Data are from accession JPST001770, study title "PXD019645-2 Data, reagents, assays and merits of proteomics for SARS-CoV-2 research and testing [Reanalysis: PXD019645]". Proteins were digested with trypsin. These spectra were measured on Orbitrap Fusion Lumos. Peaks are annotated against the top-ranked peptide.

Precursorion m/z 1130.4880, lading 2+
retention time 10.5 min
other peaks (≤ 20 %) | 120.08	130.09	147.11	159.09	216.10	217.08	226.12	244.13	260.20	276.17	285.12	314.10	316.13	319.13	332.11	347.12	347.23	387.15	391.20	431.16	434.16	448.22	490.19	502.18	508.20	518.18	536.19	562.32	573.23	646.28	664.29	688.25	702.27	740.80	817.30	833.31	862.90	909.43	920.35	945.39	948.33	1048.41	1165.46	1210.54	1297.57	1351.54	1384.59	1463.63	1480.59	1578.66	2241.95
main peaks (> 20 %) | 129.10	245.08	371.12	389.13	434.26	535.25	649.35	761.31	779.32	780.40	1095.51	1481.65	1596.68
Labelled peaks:
| m/z | ion |
|---|---|
| 147.11 | y1 +K |
| 260.20 | y2 +I |
| 347.23 | y3 +S |
| 434.26 | y4 +S |
| 562.32 | y5 +Q |
| 649.35 | y6 +S |
| 909.43 | y8 +EM |
| 1095.51 | y9 +W |
| 1210.54 | y10 +D |
| 1297.57 | y11 +S |
| 1384.59 | y12 +S |
| 1481.65 | y13 +P |
| 1596.68 | y14 +D |
| 245.08 | b2 +DE |
| 332.11 | b3 +S |
| 389.13 | b4 +G |
| 536.19 | b5 +F |
| 664.29 | b6 +K |
| 779.32 | b7 +D |
| 1165.46 | b11 |
| 1351.54 | b12 +W |
| 1480.59 | b13 +E |
| 740.80 | b13++ |
| 129.10 | y1-H2O |
| 130.09 | y1-NH3 |
| 1463.63 | y13-H2O |
| 1578.66 | y14-H2O |
| 314.10 | b3-H2O |
| 371.12 | b4-H2O |
| 518.18 | b5-H2O |
| 646.28 | b6-H2O |
| 761.31 | b7-H2O |
| 945.39 | b9-H2O |
| 217.08 | a2 |
| 508.20 | a5 |
| 216.10 | internal SQ |
| 244.13 | internal KD |
| 276.17 | internal FK |
| 316.13 | internal WE |
| 387.15 | internal DPSS |
| 391.20 | internal FKD |
| 431.16 | internal DWE |
| 448.22 | internal GFKD |
| 573.23 | internal PSSDW |
| 702.27 | internal PSSDWE |
| 120.08 | imm(F) |
| 159.09 | imm(W) |
Sequence: DESGFKDPSSDWEMSQSSIK
Probability: 99%
PTMs: none
Calculated monoisotopic mass: 2258.9638 Da
Precursor mass error: -1.0 ppm
Intensity explained: 84%
Bond coverage: 18 of 19
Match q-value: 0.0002
Observed mass: 2258.961 Da
Stretches of unproven order: D1-E2